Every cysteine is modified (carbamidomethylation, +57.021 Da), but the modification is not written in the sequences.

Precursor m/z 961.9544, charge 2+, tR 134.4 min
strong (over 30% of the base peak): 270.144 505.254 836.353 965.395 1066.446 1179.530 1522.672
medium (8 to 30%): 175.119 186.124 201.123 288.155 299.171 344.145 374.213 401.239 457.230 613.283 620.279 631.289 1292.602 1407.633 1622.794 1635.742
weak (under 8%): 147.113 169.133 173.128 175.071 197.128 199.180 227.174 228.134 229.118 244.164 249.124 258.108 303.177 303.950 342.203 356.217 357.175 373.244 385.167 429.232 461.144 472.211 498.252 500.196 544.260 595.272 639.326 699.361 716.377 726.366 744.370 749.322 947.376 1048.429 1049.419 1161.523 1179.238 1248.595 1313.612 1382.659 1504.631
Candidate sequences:
#1 SSLLDDLLTESEDMAQR 99%
PTMs: none
Calculated monoisotopic mass: 1921.8939 Da
Error: +0.2 ppm
Backbone bonds with an ion: 15 of 16
Protein match: Dynamin-1-like protein (DNM1L, O00429)
Position in protein: 693-709
Species: Homo sapiens
Precursor neutral mass: 1921.894 Da
What each peak is: 173.128 -> int. SL-CO; 175.071 -> b2; 175.119 -> y1; 199.180 -> int. LL-CO; 201.123 -> int. SL; 227.174 -> int. LL; 229.118 -> int. LD; 270.144 -> b3-H2O; 288.155 -> b3; 303.177 -> y2; 342.203 -> int. LLD; 344.145 -> int. LDD; 373.244 -> a4; 374.213 -> y3; 401.239 -> b4; 429.232 -> int. SLLD; 457.230 -> int. LLDD; 498.252 -> b5-H2O; 505.254 -> y4; 613.283 -> b6-H2O; 620.279 -> y5; 631.289 -> b6; 716.377 -> a7; 726.366 -> b7-H2O; 744.370 -> b7; 749.322 -> y6; 836.353 -> y7; 947.376 -> y8-H2O; 965.395 -> y8; 1048.429 -> y9-H2O; 1049.419 -> y9-NH3; 1066.446 -> y9; 1161.523 -> y10-H2O; 1179.530 -> y10; 1292.602 -> y11; 1407.633 -> y12; 1522.672 -> y13; 1635.742 -> y14

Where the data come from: Sample species: Homo sapiens. Conditions of this sample: material: primary meningeal cells; extract: tryptic digest, total proteome. Enzyme used for proteolysis: trypsin. Recorded on Q Exactive HF.